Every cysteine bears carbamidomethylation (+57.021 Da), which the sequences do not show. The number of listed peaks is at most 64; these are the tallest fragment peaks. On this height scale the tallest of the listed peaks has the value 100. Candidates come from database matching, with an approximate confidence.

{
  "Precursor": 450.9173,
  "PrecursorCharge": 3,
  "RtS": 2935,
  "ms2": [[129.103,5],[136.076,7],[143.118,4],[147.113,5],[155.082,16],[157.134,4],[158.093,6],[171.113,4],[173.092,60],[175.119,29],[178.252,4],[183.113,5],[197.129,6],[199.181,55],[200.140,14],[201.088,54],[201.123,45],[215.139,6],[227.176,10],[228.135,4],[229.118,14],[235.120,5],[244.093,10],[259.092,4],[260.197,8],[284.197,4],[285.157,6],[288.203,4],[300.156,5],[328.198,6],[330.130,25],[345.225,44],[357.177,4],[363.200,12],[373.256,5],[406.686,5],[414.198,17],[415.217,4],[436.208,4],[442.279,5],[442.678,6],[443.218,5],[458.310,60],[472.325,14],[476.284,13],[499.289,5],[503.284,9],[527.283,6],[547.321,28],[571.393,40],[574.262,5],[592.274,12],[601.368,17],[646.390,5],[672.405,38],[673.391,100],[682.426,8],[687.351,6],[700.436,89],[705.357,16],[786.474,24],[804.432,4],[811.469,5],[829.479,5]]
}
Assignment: HPEVELVALTSR
Probability correct: 90%
Other possibilities: n/a
Modified residues: none | Chemical formula: C59H99N17O19 | Mass error: -0.2 ppm | Matched intensity: 13% | Bond coverage: 7 of 11 | Neutral mass: 1349.730 Da
Matched peaks: 175.119 y1, 547.321 y5, 705.357 b6, 476.284 y4, 363.200 y3, 592.274 b5, 687.351 b6-18, 158.093 y1-17, 646.390 y6, 574.262 b5-18, 235.120 b2, 804.432 b7
Further peaks fit a co-eluting peptide: IIGINEIK (2+), giving 147.113 y1, 227.176 b2, 260.197 y2, 284.197 b3, 503.284 y4, 673.391 y6, 786.474 y7

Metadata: The sample was taken from Moorella thermoacetica ATCC 39073. Sample details: strain: ATCC 39073. Protease for the digest: trypsin. Precursors were fragmented using HCD; instrument: Orbitrap Fusion Lumos.